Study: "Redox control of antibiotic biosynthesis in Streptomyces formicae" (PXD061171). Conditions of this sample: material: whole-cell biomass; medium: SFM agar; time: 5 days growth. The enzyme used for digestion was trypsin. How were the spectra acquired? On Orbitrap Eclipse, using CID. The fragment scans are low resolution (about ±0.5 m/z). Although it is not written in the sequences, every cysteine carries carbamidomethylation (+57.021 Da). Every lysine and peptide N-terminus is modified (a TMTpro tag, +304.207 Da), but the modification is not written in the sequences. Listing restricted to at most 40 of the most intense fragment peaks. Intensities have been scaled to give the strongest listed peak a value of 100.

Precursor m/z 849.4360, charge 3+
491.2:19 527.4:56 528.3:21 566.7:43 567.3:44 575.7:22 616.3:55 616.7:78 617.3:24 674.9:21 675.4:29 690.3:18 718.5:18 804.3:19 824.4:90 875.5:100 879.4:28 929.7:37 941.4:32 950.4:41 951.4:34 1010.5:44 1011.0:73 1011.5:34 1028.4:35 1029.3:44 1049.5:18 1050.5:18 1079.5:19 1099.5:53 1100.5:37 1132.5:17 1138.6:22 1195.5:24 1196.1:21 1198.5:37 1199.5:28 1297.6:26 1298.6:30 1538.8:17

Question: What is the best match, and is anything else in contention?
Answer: WSDDAAVTVVVASHNYPGTPR, secure

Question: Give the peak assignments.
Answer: 1011.0 b_16²⁺, 527.4 y_5, 1099.5 y_10, 950.4 b_6, 1198.5 y_11, 1100.5 y_10+i, 1028.4 y_9, 941.4 y_8, 879.4 b_5, 1199.5 y_11+i, 1297.6 y_12, 1138.6 b_19²⁺, 528.3 y_5+i, 674.9 b_10²⁺, 804.3 y_7, 491.2 b_1, 1050.5 b_17-NH3²⁺ or b_17-H2O²⁺, 1049.5 b_7, 690.3 y_6, 1132.5 b_8-H2O

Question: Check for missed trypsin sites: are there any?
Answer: It has none.

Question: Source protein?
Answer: Phosphoribosylamine--glycine ligase (purD, A0A291QBS9), residues 363 to 383.

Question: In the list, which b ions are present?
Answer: b1, b5, b6, b7, b10, b16 and b19.

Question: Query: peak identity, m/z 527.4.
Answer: Peak at m/z 527.4, assigned y_5: the last 5 residues (PGTPR), charge 1+.